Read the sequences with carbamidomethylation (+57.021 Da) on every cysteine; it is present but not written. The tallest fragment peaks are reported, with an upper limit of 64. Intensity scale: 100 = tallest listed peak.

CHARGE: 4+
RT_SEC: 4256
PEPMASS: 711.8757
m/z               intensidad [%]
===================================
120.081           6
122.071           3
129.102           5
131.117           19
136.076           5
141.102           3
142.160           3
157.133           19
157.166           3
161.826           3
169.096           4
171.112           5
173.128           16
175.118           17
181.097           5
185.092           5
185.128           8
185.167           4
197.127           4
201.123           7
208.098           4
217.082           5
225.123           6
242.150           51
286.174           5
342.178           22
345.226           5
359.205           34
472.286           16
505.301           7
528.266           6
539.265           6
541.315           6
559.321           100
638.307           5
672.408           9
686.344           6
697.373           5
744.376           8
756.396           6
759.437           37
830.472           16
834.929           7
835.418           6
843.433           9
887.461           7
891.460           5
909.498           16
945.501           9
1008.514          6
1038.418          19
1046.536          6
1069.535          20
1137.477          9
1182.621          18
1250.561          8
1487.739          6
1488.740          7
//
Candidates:
* LQEALERQKEFDPTITDASLSLPSR (prob. 99%)
Molecular formula: C123H202N34O43 | Calculated mass: 2843.4665 Da | Error: +2.5 ppm | Cleavages seen: 12 of 24 | Source protein: Caldesmon (CALD1, Q05682) | Taxon: Homo sapiens | Residues whose order the peaks leave open: L1-Q2, E3-D12, P13-T14, P23-S24
Fragment matches: 120.081 is immonium F | 157.133 is AL-CO internal | 173.128 is SL-CO internal | 175.118 is y_1 | 185.092 is PS internal | 185.128 is AL internal | 201.123 is SL internal | 217.082 is TD internal | 225.123 is b_2-NH3 | 242.150 is b_2 | 342.178 is y_3-NH3 | 359.205 is y_3 | 472.286 is y_4 | 528.266 is PTITD internal | 541.315 is y_5-H2O | 559.321 is y_5 | 672.408 is y_6 | 744.376 is b_12++ | 759.437 is y_7 | 830.472 is y_8 | 834.929 is b_14-NH3++ | 843.433 is b_14++ | 891.460 is b_15-NH3++ | 945.501 is y_9 | 1046.536 is y_10 | 1487.739 is b_12 | 1488.740 is b_12 iso1

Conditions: Sample: Homo sapiens. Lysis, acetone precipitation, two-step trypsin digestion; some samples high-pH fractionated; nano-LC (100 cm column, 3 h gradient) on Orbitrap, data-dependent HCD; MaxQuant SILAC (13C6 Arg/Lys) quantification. The digestion used trypsin. Peptides were fragmented with HCD.